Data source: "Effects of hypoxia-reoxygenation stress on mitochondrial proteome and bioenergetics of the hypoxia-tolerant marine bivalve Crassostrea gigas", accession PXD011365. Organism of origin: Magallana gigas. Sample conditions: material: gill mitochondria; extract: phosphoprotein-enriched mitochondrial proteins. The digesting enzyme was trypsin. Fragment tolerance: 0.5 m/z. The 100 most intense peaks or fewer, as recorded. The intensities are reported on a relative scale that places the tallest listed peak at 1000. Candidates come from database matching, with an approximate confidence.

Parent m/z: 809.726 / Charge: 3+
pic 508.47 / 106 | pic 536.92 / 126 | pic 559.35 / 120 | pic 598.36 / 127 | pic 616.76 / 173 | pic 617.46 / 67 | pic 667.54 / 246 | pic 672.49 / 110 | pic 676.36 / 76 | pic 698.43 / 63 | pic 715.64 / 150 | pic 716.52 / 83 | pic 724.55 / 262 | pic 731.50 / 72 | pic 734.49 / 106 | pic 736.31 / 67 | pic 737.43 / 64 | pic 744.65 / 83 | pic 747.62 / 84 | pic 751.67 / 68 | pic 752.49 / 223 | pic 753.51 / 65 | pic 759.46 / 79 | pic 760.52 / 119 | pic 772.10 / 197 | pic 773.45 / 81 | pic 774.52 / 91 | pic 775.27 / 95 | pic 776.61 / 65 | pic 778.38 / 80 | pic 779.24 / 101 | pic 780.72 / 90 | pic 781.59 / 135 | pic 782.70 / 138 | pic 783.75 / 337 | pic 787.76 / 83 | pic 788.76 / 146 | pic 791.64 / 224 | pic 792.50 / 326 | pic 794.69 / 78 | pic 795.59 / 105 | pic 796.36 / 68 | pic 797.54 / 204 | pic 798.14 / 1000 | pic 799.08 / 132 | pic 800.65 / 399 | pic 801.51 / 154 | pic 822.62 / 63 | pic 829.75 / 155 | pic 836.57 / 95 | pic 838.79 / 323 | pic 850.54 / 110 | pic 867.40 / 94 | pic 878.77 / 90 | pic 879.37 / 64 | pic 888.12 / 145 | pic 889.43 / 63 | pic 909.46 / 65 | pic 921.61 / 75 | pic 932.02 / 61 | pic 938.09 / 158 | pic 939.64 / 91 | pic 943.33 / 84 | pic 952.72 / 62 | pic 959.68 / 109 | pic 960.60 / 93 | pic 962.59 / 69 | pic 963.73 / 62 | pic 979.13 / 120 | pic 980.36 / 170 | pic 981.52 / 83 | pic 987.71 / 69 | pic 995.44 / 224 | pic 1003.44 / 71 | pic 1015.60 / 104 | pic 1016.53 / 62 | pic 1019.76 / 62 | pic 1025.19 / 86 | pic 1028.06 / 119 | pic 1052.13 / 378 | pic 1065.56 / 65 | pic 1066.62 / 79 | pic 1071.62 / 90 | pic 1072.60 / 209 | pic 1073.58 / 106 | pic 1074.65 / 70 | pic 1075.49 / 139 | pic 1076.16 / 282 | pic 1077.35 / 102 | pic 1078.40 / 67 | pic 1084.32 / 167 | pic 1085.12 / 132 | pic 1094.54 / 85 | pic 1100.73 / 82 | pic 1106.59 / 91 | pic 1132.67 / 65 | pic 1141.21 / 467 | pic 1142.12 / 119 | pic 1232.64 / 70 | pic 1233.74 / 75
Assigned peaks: 559.35 y5, 672.49 y6, 1015.60 y9, 1072.60 y10, 536.92 y10 2+, 1232.64 y11, 616.76 y11 2+, 667.54 y12 2+, 724.55 y13 2+, 838.79 y15 2+, 888.12 y16 2+, 867.40 b7, 980.36 b8, 1094.54 b9, 598.36 b10 2+, 1028.06 b18 2+, 1141.21 b20 2+, 981.52 b8 M+1, 1016.53 y9 M+1, 1073.58 y10 M+1
Leading candidate: MQTYEVDLNTC[+57.0215]GPM[+15.9949]VLDALIK
Confidence: 99%
Runners-up: n/a
PTMs: carbamidomethylation on C11 and oxidation on M14
Formula: C104H171N25O35S3
Monoisotopic mass: 2426.1532 Da
Explained intensity: 24%
Cleavages seen: 12 of 20
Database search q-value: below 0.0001
Residues whose order the peaks leave open: M1-E5, P13-V15, D17-A18